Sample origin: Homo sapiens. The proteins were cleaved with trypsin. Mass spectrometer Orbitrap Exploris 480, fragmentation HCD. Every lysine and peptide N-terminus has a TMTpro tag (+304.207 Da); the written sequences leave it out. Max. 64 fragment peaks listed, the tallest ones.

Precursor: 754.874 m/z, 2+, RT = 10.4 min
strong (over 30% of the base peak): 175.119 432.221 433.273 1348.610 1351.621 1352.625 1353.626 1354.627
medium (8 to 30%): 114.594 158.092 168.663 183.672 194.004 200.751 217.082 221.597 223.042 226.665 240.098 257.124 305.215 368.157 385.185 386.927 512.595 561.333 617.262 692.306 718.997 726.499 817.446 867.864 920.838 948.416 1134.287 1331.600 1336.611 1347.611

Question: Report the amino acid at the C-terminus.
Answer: R, arginine.

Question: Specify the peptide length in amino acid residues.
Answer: The peptide is 9 residues long.

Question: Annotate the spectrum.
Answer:
158.092,y1-NH3
175.119,y1
305.215,whole tag
385.185,internal-QQQ
432.221,y3
433.273,b1
561.333,b2
692.306,y5
817.446,b4
948.416,y7

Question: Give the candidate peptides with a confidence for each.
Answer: QQQQMEQER
Chance of being right: 99%

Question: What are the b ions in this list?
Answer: b1, b2 and b4.